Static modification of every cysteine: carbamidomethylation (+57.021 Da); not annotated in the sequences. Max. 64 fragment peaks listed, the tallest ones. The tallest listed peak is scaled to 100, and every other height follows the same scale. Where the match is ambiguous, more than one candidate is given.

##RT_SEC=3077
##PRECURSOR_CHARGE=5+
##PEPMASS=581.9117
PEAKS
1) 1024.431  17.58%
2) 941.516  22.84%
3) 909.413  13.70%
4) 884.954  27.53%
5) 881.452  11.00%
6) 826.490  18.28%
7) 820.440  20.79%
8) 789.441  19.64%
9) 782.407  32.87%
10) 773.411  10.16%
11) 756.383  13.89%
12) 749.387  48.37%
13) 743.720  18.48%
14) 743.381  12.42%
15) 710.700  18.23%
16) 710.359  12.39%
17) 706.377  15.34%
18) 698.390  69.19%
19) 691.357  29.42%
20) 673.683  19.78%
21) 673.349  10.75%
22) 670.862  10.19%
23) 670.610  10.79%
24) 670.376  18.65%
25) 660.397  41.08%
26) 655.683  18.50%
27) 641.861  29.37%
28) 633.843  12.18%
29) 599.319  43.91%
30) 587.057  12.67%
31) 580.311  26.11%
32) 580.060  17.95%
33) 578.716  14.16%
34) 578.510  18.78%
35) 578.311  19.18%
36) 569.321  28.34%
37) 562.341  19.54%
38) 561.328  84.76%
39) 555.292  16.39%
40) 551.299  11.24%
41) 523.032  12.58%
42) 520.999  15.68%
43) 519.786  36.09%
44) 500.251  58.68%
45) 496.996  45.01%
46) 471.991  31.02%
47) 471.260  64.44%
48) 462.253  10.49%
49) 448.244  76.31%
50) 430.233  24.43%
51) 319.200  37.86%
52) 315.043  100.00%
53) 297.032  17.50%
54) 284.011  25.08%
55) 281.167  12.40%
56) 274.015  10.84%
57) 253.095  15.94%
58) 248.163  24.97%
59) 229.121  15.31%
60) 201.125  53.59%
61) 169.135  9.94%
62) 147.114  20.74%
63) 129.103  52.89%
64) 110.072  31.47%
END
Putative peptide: RDIDVVKDPVEDELHKEVEVIEATK 99%
Molecular formula: C126H209N33O45
Mass error: +4.8 ppm
Bond coverage: 18 of 24
Measured neutral mass: 2904.522 Da
Order taken from the database: R1-D4, E13-L14, H15-E17
What each peak is: {"147.114": "y1", "248.163": "y2", "319.200": "y3", "448.244": "y4", "561.328": "y5", "281.167": "y5 2+", "660.397": "y6", "789.441": "y7", "641.861": "y11 2+", "820.440": "y14 2+", "884.954": "y15 2+", "655.683": "y17 3+", "500.251": "b4", "599.319": "b5", "698.390": "b6", "826.490": "b7", "941.516": "b8", "471.260": "b8 2+", "519.786": "b9 2+", "569.321": "b10 2+", "633.843": "b11 2+", "691.357": "b12 2+", "673.349": "b17 3+", "706.377": "b18 3+", "749.387": "b19 3+", "782.407": "b20 3+", "129.103": "y1-H2O", "430.233": "y4-H2O", "462.253": "b8-H2O 2+", "578.311": "parent-H2O 5+", "578.510": "parent-NH3 5+", "201.125": "DI-CO internal", "229.121": "DI internal", "110.072": "Imm-H", "578.716": "parent-NH3 5+ 13C", "673.683": "b17 3+ 13C"}

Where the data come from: Sample origin: Homo sapiens. Digestion: trypsin. Fragmentation by HCD.